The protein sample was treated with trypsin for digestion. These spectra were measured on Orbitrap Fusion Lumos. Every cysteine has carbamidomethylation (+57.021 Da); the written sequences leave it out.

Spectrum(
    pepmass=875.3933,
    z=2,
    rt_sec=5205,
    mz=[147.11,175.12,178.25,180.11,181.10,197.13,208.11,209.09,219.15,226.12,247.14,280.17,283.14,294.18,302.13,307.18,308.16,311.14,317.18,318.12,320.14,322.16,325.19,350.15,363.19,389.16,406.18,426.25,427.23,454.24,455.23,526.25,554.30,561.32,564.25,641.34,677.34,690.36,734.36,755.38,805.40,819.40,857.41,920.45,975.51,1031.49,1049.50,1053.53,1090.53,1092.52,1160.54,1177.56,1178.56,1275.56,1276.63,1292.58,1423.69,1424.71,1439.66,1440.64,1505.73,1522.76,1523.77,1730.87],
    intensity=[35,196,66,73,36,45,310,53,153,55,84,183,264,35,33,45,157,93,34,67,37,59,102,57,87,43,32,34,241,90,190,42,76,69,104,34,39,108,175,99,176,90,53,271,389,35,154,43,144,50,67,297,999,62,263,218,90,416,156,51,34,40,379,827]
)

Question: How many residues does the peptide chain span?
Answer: 13 amino acid residues.

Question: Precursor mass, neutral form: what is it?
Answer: Subtract 1.00728 from the m/z and multiply the result by 2: 1748.772 Da.

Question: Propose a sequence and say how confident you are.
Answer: FYFNEETEECLIR
Certainty: 0.99
Competing matches: none

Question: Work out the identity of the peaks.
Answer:
y1 175.12
y4 561.32
y5 690.36
y6 819.40
y7 920.45
y8 1049.50
y10 1292.58
y11 1439.66
b2 311.14
y8-H2O 1031.49
y10-NH3 1275.56
a2 283.14
Likely co-fragmented peptide: QPVFVSDVAAGISAACR (2+, m/z 874.44): b2 226.12, b3 325.19, y3 406.18, y5 564.25, y6 677.34, y7 734.36, y8 805.40, y10 975.51, y11 1090.53, y12 1177.56, y13 1276.63